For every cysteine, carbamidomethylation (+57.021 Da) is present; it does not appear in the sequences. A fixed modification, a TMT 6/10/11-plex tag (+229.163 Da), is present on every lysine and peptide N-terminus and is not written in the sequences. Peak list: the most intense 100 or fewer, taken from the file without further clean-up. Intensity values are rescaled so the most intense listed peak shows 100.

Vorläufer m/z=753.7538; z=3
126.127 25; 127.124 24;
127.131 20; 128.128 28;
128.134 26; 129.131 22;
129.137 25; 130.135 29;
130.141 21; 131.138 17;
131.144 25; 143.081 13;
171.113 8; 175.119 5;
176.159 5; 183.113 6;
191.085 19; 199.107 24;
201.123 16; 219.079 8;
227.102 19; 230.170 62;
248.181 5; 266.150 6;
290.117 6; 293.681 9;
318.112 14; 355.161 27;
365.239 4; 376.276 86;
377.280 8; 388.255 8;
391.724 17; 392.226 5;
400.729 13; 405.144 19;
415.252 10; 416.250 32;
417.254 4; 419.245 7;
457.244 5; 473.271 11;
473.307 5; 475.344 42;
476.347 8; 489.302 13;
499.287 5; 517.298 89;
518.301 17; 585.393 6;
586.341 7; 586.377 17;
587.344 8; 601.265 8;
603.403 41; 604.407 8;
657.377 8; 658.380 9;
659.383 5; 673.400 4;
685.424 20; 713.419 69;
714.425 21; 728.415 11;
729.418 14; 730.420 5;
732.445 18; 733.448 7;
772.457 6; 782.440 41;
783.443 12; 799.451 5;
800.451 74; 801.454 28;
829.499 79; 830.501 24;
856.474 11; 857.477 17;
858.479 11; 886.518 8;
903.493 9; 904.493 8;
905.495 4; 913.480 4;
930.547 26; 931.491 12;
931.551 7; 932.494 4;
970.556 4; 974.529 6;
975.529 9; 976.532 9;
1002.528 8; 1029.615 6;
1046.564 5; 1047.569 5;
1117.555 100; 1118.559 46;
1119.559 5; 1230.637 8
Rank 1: WTPVSMADLVTPEQVK (high)
PTMs: only the fixed ones | Error: +0.4 ppm | Intensity explained: 85% | Bonds covered: 14 of 15 | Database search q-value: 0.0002 | Organism: Rattus norvegicus | Measured neutral mass: 2258.240 Da
Peaks accounted for: reporter 126.127 | reporter 127.124 | reporter 127.131 | reporter 128.128 | reporter 128.134 | reporter 129.131 | reporter 129.137 | reporter 130.135 | reporter 130.141 | reporter 131.138 | reporter 131.144 | int(TP-CO) 171.113 | int(VT-H2O) 183.113 | int(SM-CO) 191.085 | int(TP) 199.107 | int(VT) 201.123 | int(SM) 219.079 | int(PE) 227.102 | whole tag 230.170 | int(SMA) 290.117 | int(MAD) 318.112 | int(PEQ) 355.161 | y1 376.276 | y1 iso1 377.280 | a1 388.255 | int(SMAD) 405.144 | y5²⁺ 415.252 | b1 416.250 | b1 iso1 417.254 | y2 475.344 | y2 iso1 476.347 | a2 489.302 | b2-H2O 499.287 | b2 517.298 | b2 iso1 518.301 | y3-H2O 585.393 | y3-NH3 586.377 | int(PVSMAD) 601.265 | y3 603.403 | y3 iso1 604.407 | a4 685.424 | b4 713.419 | b4 iso1 714.425 | y4 732.445 | y4 iso1 733.448 | a5 772.457 | b5-H2O 782.440 | b5-H2O iso1 783.443 | b5 800.451 | b5 iso1 801.454 | y5 829.499 | y5 iso1 830.501 | a6 903.493 | a6 iso1 904.493 | a6 iso2 905.495 | b6-H2O 913.480 | y6 930.547 | b6 931.491 | y6 iso1 931.551 | b6 iso1 932.494 | a7 974.529 | b7 1002.528 | y7 1029.615 | b8 1117.555 | b8 iso1 1118.559 | b8 iso2 1119.559 | b9 1230.637

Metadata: Organism: Rattus norvegicus. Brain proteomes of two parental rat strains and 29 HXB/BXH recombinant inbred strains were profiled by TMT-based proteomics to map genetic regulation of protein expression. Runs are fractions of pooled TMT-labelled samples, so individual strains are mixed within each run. Sample conditions: material: whole brain. Digest: trypsin. Fragmentation by HCD; spectra measured on Orbitrap Fusion.